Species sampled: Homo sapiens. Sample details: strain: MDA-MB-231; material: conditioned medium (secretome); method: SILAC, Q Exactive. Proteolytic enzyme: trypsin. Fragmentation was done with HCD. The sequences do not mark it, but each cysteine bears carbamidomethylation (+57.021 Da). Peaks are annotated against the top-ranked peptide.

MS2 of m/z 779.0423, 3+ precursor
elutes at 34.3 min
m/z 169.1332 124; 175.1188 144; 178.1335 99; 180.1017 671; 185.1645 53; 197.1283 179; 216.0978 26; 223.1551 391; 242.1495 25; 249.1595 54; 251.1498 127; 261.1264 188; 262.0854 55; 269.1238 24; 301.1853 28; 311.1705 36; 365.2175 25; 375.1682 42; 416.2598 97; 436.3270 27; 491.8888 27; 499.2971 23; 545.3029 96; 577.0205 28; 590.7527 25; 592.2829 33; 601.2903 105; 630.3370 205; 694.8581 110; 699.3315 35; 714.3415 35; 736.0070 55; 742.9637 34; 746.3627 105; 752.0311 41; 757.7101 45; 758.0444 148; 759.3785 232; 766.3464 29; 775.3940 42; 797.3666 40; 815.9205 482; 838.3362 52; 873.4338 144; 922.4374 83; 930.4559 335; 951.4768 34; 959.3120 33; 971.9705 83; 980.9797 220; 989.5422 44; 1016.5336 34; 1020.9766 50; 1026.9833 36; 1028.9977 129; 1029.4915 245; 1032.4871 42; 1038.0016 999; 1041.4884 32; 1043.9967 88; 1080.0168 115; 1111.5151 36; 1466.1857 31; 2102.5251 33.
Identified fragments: 175.12 (y1 +R), 416.26 (y3 +IQ), 545.30 (y4 +E), 775.39 (y6 +TE), 1016.53 (y8 +QL), 630.34 (y10++ +SR), 694.86 (y11++ +E), 759.38 (y12++ +E), 815.92 (y13++ +L), 873.43 (y14++ +D), 930.46 (y15++ +N), 980.98 (y16++ +T), 1038.00 (y17++ +N), 1111.52 (y18++ +M(+15.99)), 261.13 (b2 +LM(+15.99)), 375.17 (b3 +N), 971.97 (y16-H2O++), 1029.00 (y17-H2O++), 1029.49 (y17-NH3++), 197.13 (b2-CH4SO), 311.17 (b3-CH4SO), 757.71 (prec-CH4SO+++), 216.10 (int(NT)), 242.15 (int(QL)), 262.09 (int(M(+15.99)N)), 499.30 (int(RQLT))
Best hit: LM(+15.99)NTNDLEESRQLTEEIQR 99%
PTMs: oxidation on M2
Elemental formula: C94H159N29O38S
Theoretical neutral mass: 2334.1122 Da
Explained intensity: 58%
Bond coverage: 14 of 18
Source protein: Legumain (LGMN, Q99538)
Location: 319-337
Species: Homo sapiens
Residues whose order the peaks leave open: S10-R11, Q12-L13, T14-E15, I17-Q18